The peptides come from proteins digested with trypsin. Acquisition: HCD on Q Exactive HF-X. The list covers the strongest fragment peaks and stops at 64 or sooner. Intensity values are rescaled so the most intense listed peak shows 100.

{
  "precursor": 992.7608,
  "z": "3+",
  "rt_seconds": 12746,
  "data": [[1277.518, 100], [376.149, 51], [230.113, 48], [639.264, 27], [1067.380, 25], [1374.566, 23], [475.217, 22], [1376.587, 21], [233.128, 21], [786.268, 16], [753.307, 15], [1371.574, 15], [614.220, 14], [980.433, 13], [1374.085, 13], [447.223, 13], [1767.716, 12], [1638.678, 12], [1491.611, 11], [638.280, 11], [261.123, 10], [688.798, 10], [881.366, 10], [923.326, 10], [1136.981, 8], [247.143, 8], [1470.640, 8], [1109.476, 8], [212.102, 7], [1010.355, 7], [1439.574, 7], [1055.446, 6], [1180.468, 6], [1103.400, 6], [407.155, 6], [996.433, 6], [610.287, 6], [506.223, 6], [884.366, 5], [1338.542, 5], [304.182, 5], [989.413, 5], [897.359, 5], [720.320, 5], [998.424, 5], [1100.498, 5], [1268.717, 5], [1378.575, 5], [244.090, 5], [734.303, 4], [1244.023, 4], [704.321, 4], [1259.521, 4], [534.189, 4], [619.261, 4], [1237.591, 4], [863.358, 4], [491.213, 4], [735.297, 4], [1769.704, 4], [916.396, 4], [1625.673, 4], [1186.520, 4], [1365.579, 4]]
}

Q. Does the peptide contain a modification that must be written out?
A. Yes, the peptide bears carboxymethylation on C22.

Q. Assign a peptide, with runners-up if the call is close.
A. TQPYDVYDQVEFDVPIGSHGDC(cm)YDR (confidence 0.99)

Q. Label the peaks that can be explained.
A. 212.102 is b2-H2O; 230.113 is b2; 233.128 is internal PY-CO; 244.090 is internal DQ; 261.123 is internal PY; 376.149 is internal PYD; 407.155 is internal YDQ; 475.217 is internal PYDV; 491.213 is internal VEFD; 506.223 is internal VYDQ; 534.189 is y9++; 614.220 is y4; 638.280 is internal PYDVY; 639.264 is y11++; 688.798 is y12++; 704.321 is b6; 753.307 is internal PYDVYD; 786.268 is y6; 884.366 is y15++; 923.326 is y7; 989.413 is y17-NH3++; 1010.355 is y8; 1055.446 is y18++; 1067.380 is y9; 1136.981 is y19++; 1180.468 is y10; 1186.520 is y20++; 1244.023 is y21++; 1259.521 is y11-H2O; 1277.518 is y11; 1365.579 is y23-NH3++; 1374.085 is y23++; 1376.587 is y12; 1491.611 is y13; 1638.678 is y14; 1767.716 is y15

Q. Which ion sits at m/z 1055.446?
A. The peak at m/z 1055.446 is y18++: the last 18 residues (DQVEFDVPIGSHGDCYDR), charge 2+.